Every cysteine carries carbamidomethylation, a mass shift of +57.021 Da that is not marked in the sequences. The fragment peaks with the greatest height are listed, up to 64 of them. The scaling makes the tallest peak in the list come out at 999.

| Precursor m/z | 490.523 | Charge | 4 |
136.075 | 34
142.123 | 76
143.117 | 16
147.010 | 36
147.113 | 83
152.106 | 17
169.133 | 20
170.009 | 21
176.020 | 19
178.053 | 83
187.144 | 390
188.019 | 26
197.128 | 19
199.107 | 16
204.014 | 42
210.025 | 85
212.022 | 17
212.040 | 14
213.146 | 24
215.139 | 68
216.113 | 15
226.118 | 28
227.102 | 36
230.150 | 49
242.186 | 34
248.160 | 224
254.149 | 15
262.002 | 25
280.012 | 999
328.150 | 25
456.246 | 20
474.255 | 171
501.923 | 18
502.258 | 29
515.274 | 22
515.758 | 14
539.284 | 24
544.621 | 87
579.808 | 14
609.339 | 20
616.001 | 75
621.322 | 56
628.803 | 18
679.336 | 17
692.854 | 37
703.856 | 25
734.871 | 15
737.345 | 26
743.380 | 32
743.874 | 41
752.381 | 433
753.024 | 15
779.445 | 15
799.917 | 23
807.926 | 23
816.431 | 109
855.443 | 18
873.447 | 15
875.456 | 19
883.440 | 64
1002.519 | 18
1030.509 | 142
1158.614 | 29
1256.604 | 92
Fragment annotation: 147.113 -> y1 +K; 248.160 -> y2 +T; 474.255 -> y4 +PE; 621.322 -> y5 +F; 703.856 -> y11++; 752.381 -> y12++ +P; 501.923 -> y12+++; 816.431 -> y13++ +K; 544.621 -> y13+++; 616.001 -> y15+++ +TI; 215.139 -> b2 +IT; 230.150 -> y2-H2O; 456.246 -> y4-H2O; 743.380 -> y12-H2O++; 743.874 -> y12-NH3++; 197.128 -> b2-H2O; 187.144 -> a2; 199.107 -> PE-CO internal; 226.118 -> PQ internal; 227.102 -> PE internal; 242.186 -> IK internal; 328.150 -> PET internal; 502.258 -> y12+++ isotope
Best hit: ITIKPQTDRWVFPETK 99%
Mods: none; Formula: C91H143N23O25; Backbone bonds with an ion: 9 of 15; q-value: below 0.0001

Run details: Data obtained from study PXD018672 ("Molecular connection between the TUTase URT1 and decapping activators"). Source organism: Arabidopsis thaliana. Cleaved with trypsin.